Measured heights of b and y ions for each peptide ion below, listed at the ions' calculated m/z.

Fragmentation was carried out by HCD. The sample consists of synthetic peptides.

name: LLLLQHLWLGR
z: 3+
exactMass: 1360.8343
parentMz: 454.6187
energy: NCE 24
mz: [175.12,227.18,232.14,340.26,345.22,391.23,455.26,511.80,531.30,568.34,624.88,644.39,718.46,781.45,909.51,1022.59]
intensity: [19,268,46,30,44,86,66,230,107,1000,248,79,25,105,62,15]
assignment: ["y1","b2","y2","b3","y3","y6++","y7++","y8++","y4","y9++","y10++","y5","b6","y6","y7","y8"]

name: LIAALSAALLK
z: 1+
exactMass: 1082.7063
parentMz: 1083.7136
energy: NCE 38
mz: [147.11,227.18,260.20,298.21,369.25,373.28,444.32,482.33,515.36,569.37,602.39,640.40,711.44,715.47,786.51,824.52]
intensity: [177,589,272,1000,795,129,199,94,95,133,120,142,128,31,22,13]
assignment: ["y1","b2","y2","b3","b4","y3","y4","b5","y5","b6","y6","b7","b8","y7","y8","b9"]

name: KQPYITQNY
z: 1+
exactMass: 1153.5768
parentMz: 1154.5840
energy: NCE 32
mz: [182.08,257.16,296.12,424.18,517.28,525.23,630.36,638.31,731.41,859.47,898.43,973.51]
intensity: [44,166,211,113,103,191,343,63,192,177,1000,154]
assignment: ["y1","b2","y2","y3","b4","y4","b5","y5","b6","b7","y7","b8"]

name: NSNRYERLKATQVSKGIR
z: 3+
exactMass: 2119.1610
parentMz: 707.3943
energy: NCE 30
mz: [175.12,202.08,345.22,460.72,472.23,473.32,517.26,560.35,659.42,678.93,764.33,787.48,824.43,824.98,888.53,916.99,959.56,960.05,973.53,1200.74]
intensity: [1000,143,101,419,119,147,105,325,259,546,204,179,201,297,527,171,812,421,609,194]
assignment: ["y1","b2","y3","b7++","b4","y4","b8++","y5","y6","y12++","b6","y7","b14++","y14++","y8","b16++","y9","y16++","b17++","y11"]

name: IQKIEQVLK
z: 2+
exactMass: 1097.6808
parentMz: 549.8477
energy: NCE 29
mz: [147.11,242.15,260.20,370.24,429.28,483.33,487.32,493.31,612.37,616.37,729.45,839.50,857.55,952.58]
intensity: [248,415,92,26,185,28,59,164,22,184,415,74,1000,37]
assignment: ["y1","b2","y2","b3","y7++","b4","y4","y8++","b5","y5","y6","b7","y7","b8"]

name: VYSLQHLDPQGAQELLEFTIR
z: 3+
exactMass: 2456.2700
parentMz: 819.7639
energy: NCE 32
mz: [175.12,263.14,288.20,389.25,536.32,591.30,591.31,619.81,655.33,665.36,719.36,728.37,751.40,778.45,783.88,841.46,891.53,956.48,1020.57,1148.63,1181.59,1238.62,1276.69,1309.65,1501.80]
intensity: [275,328,89,150,476,76,76,216,81,808,108,144,151,1000,148,169,705,813,624,405,163,98,346,239,215]
assignment: ["y1","b2","y2","y3","y4","b10++","b5","b11++","b12++","y5","b13++","b6","y13++","y6","b14++","b7","y7","b8","y8","y9","b10","b11","y11","b12","y13"]

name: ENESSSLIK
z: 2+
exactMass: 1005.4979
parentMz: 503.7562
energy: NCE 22
mz: [147.11,244.09,260.20,373.14,373.28,382.21,439.23,460.31,547.34,634.38,747.32,763.42,877.46]
intensity: [779,187,340,74,127,78,98,375,755,1000,9,583,52]
assignment: ["y1","b2","y2","b3","y3","y7++","y8++","y4","y5","y6","b7","y7","y8"]

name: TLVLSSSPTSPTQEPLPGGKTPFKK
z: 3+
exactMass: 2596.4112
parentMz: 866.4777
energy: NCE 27
mz: [215.14,314.21,427.29,480.29,514.32,519.33,585.36,620.38,812.96,856.47,862.51,955.52,959.57,999.04,1042.55,1086.07,1142.61,1169.70,1192.15,1624.91]
intensity: [758,558,107,134,62,60,42,24,127,91,23,874,162,376,507,1000,769,140,375,53]
assignment: ["b2","b3","b4","y9++","b5","y4","y11++","y5","y15++","y16++","y8","y18++","y9","y19++","y20++","y21++","y22++","y11","y23++","y15"]